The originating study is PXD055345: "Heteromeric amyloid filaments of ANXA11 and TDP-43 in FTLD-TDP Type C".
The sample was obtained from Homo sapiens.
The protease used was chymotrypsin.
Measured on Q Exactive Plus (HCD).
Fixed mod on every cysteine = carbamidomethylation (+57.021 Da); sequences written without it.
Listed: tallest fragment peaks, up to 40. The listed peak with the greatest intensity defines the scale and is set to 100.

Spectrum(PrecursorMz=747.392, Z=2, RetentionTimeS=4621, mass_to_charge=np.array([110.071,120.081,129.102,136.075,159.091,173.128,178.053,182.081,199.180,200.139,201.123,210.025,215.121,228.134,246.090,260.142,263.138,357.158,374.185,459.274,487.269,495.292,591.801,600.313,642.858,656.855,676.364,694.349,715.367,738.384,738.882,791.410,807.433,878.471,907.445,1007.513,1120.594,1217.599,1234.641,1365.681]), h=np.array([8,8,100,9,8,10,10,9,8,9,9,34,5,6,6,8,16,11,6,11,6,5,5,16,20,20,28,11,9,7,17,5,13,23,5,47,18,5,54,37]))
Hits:
* KMNIEALRENLY | secure, 99%
Matched intensity: 54%
Cleavages seen: 9 of 11
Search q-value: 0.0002
Source protein: Alpha-catulin (CTNNAL1, Q9UBT7)
Position in protein: 300-311
Order taken from the database: R8-N10
Peak assignments:
136.075,imm. Y
182.081,y1
200.139,int NI-CO
228.134,int NI
246.090,int MN
260.142,b2
357.158,b3-NH3
374.185,b3
459.274,a4
487.269,b4
591.801,b10-NH3++
600.313,b10++
656.855,b11++
694.349,y5
738.384,precursor-H2O++
738.882,precursor-NH3++
807.433,y6
878.471,y7
1007.513,y8
1120.594,y9
1234.641,y10
1365.681,y11